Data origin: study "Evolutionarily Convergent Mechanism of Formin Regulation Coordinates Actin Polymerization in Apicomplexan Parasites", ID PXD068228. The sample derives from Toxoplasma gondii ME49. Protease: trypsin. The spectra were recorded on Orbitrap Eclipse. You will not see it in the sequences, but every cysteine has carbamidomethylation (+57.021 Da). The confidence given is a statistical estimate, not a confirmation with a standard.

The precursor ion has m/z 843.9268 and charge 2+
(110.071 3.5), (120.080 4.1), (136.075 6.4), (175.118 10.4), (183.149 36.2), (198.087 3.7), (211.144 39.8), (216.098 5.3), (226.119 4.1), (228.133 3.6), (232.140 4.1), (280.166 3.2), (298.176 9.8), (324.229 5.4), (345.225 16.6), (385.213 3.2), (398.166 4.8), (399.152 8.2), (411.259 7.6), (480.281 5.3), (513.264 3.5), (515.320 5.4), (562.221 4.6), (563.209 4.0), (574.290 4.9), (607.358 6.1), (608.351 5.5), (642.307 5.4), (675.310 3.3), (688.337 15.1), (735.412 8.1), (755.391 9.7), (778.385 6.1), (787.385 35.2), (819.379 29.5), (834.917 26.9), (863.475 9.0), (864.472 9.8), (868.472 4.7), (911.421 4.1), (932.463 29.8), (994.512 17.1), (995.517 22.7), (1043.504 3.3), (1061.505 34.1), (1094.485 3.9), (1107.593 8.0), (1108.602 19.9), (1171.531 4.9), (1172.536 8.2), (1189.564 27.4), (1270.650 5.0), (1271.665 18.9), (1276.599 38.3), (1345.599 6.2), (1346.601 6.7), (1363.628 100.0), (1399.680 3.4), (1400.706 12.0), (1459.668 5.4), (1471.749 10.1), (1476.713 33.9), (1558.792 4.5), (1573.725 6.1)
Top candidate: LPISSQELMNNDLGR
Conf.: 0.99
PTMs: none; Elemental formula: C70H119N21O25S; Theoretical neutral mass: 1685.8407 Da; Intensity explained: 69%; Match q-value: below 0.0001; Source protein: IWS1 transcription factor, putative (TGME49_227560, S8G6A2); Species: Toxoplasma gondii; Neutral mass: 1685.839 Da; Order not shown by the fragments: N11-D12
Fragment assignments: 175.118 y1; 183.149 a2; 211.144 b2; 232.140 y2; 280.166 internal PIS-18; 298.176 internal PIS; 324.229 b3; 345.225 y3; 411.259 b4; 480.281 b5-18; 513.264 internal PISSQ; 574.290 y5; 642.307 internal PISSQE; 688.337 y6; 755.391 b7; 778.385 y14-18(2+); 787.385 y14(2+); 819.379 y7; 834.917 parent-18(2+); 868.472 b8; 932.463 y8; 1043.504 y9-18; 1061.505 y9; 1172.536 y10-17; 1189.564 y10; 1276.599 y11; 1346.601 y12-17; 1363.628 y12; 1459.668 y13-17; 1476.713 y13
Likely interfering peptide: QSAEYLMQQGLYVR (2+, m/z 843.42): 216.098 b2; 607.358 y5; 735.412 y6; 863.475 y7; 994.512 y8; 1107.593 y9